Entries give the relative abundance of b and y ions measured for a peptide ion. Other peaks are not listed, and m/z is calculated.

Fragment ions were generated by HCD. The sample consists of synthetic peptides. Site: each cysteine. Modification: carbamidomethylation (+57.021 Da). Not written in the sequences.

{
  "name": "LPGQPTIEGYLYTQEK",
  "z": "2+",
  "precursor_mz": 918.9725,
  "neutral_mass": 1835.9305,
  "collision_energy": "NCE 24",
  "peak_list": {"147.113": [53, "y1"], "211.144": [93, "b2"], "268.166": [36, "b3"], "276.155": [66, "y2"], "396.224": [809, "b4"], "404.214": [47, "y3"], "493.277": [12, "b5"], "505.262": [125, "y4"], "594.325": [51, "b6"], "668.325": [97, "y5"], "707.409": [84, "b7"], "721.364": [262, "y12++"], "781.409": [57, "y6"], "785.393": [40, "y13++"], "813.904": [30, "y14++"], "836.451": [52, "b8"], "862.430": [685, "y15++"], "893.473": [10, "b9"], "944.472": [21, "y7"], "1001.494": [172, "y8"], "1056.536": [56, "b10"], "1130.536": [200, "y9"], "1169.620": [66, "b11"], "1243.620": [65, "y10"], "1332.683": [63, "b12"], "1344.668": [47, "y11"], "1441.721": [999, "y12"], "1561.790": [14, "b14"], "1626.801": [98, "y14"], "1690.832": [29, "b15"]}
}

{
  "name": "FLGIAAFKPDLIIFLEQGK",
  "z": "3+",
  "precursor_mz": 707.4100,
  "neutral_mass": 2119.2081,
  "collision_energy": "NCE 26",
  "peak_list": {"147.113": [87, "y1"], "204.134": [47, "y2"], "261.160": [553, "b2"], "318.181": [491, "b3"], "332.193": [57, "y3"], "417.740": [102, "y7++"], "431.265": [124, "b4"], "461.235": [109, "y4"], "502.302": [83, "b5"], "573.340": [70, "b6"], "574.320": [170, "y5"], "587.337": [61, "b11++"], "636.864": [44, "y11++"], "643.879": [54, "b12++"], "700.911": [74, "y12++"], "720.408": [66, "b7"], "721.388": [422, "y6"], "774.445": [99, "y13++"], "809.964": [224, "y14++"], "834.472": [278, "y7"], "845.482": [637, "y15++"], "902.024": [72, "y16++"], "930.535": [999, "y17++"], "987.077": [60, "y18++"], "987.559": [83, "b18++"], "1173.667": [96, "b11"], "1272.720": [149, "y11"], "1286.751": [98, "b12"]}
}

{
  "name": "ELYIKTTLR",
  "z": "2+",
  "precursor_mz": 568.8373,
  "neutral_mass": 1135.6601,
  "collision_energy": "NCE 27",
  "peak_list": {"175.119": [116, "y1"], "243.134": [462, "b2"], "288.203": [13, "y2"], "309.700": [69, "y5++"], "366.242": [87, "y6++"], "389.251": [92, "y3"], "406.197": [407, "b3"], "447.774": [952, "y7++"], "490.298": [547, "y4"], "504.316": [357, "y8++"], "519.281": [54, "b4"], "618.393": [999, "y5"], "647.376": [11, "b5"], "731.477": [613, "y6"], "748.424": [20, "b6"], "849.472": [12, "b7"], "894.541": [551, "y7"], "962.556": [21, "b8"]}
}

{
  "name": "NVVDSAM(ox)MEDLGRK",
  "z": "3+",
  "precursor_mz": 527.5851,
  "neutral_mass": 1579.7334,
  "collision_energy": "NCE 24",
  "peak_list": {"147.113": [32, "y1"], "214.119": [140, "b2"], "313.187": [29, "b3"], "360.235": [8, "y3"], "473.319": [19, "y4"], "498.236": [27, "y8++"], "533.755": [19, "y9++"], "577.271": [104, "y10++"], "634.784": [267, "y11++"], "684.318": [999, "y12++"], "733.853": [28, "y13++"], "848.429": [17, "y7"], "995.465": [6, "y8"]}
}